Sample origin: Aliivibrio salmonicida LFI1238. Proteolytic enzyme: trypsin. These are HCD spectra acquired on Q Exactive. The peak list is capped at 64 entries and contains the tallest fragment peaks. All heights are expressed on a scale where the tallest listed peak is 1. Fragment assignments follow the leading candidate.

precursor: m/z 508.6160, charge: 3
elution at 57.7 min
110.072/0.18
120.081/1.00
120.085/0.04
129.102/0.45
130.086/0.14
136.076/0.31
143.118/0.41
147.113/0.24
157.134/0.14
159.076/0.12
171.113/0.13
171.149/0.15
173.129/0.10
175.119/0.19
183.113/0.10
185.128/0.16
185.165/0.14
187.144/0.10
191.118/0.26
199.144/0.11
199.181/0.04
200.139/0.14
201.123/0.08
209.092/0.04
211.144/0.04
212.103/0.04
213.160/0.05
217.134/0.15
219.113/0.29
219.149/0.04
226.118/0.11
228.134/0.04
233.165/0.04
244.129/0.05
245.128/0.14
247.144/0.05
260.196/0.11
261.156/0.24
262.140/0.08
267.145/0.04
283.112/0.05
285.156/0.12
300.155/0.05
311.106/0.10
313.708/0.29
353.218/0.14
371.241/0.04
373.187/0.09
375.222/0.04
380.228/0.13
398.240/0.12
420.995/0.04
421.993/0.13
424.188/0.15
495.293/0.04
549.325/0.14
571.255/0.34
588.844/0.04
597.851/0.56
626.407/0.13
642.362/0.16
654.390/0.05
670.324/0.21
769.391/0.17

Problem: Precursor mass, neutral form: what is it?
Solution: The value is 1522.826 Da, the product of (m/z − 1.00728) and 3.

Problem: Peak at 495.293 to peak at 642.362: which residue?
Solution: Spacing 147.069 -> phenylalanine (F), residue mass 147.068.

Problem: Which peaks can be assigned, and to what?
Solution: 120.081 [immonium F], 129.102 [y1-H2O], 130.086 [y1-NH3], 147.113 [y1], 200.139 [a2], 228.134 [b2], 244.129 [y2-NH3], 261.156 [y2], 267.145 [b3-H2O], 285.156 [b3], 380.228 [b4-H2O], 398.240 [b4], 424.188 [y3], 495.293 [b5], 571.255 [y4], 642.362 [b6], 670.324 [y5], 769.391 [y6]

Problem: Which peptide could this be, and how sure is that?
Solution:
  QVGIPFIVVFM[+31.9898]NK 90%